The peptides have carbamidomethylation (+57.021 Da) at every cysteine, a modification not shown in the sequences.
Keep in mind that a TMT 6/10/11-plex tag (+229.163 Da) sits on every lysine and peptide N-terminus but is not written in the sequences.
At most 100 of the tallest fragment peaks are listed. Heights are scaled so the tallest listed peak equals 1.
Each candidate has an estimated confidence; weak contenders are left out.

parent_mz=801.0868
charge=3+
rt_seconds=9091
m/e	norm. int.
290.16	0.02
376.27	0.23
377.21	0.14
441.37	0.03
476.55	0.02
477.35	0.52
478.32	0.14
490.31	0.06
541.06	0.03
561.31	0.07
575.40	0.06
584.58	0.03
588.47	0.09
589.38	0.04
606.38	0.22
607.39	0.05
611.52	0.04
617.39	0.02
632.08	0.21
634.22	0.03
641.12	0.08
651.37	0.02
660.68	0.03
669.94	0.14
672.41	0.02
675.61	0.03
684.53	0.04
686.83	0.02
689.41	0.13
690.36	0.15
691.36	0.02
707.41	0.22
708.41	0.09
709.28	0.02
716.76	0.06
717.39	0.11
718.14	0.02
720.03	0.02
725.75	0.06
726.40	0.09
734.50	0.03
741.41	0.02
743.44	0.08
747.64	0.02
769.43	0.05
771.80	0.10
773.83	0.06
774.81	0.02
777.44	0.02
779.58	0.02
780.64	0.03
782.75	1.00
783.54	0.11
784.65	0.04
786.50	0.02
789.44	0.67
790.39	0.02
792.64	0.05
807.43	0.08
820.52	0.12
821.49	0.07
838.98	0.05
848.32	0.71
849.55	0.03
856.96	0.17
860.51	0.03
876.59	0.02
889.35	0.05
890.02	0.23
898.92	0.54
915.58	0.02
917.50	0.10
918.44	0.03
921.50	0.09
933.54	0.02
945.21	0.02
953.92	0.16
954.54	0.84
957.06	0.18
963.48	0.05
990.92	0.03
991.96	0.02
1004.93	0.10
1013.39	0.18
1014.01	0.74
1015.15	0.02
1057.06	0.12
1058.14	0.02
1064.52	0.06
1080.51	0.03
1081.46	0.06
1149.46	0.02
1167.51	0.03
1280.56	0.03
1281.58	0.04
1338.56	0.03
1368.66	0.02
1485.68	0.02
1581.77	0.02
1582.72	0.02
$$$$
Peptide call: DM(+15.99)ATETDASLSTLLTETK (prob. 90%)
Modified residues: oxidation on M2 | Monoisotopic mass: 2400.2347 Da | Error: +1.6 ppm | Bond coverage: 8 of 17 | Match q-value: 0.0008 | Source protein: Tudor and KH domain-containing protein (TDRKH, Q9Y2W6) | Taxon: Homo sapiens | Measured neutral mass: 2400.239 Da
Fragment annotation:
- b13-H2O++, 782.75
- b14++, 848.32
- b15++, 898.92
- y2, 477.35
- y1, 376.27
- y4, 707.41
- y3, 606.38
- b10-H2O++, 632.08
- b17++, 1013.39
- b16-H2O++, 953.92
- y4-NH3, 690.36
- y2 isotope, 478.32
- y4-H2O, 689.41
- y5, 820.52
- y4 isotope, 708.41
- b10++, 641.12
- y5 isotope, 821.49
- y8++, 561.31
- b9-H2O++, 575.40
- b14-H2O++, 838.98
- y3 isotope, 607.39
- b10, 1280.56
- b8, 1080.51
- y14-H2O++, 860.51
- b9, 1167.51
- y6-H2O, 915.58
- b13 isotope, 1582.72
- y4-NH3 isotope, 691.36
- b13, 1581.77

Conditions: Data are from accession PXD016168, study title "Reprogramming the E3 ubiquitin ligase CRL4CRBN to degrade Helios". In terms of species, the sample is from Homo sapiens. The sample: run type: fraction series; strain: Jurkat; material: cells; health: T-cell acute lymphoblastic leukemia cell line; time: 4 hours; tmt channels: vehicle (DMSO) x3, ALV1 1 µM, ALV2 1 µM; fraction: 9. Cleaved with trypsin. The spectra come from Orbitrap Fusion Lumos, and fragmentation was by CID. MS2 resolution: low (0.5 m/z tolerance).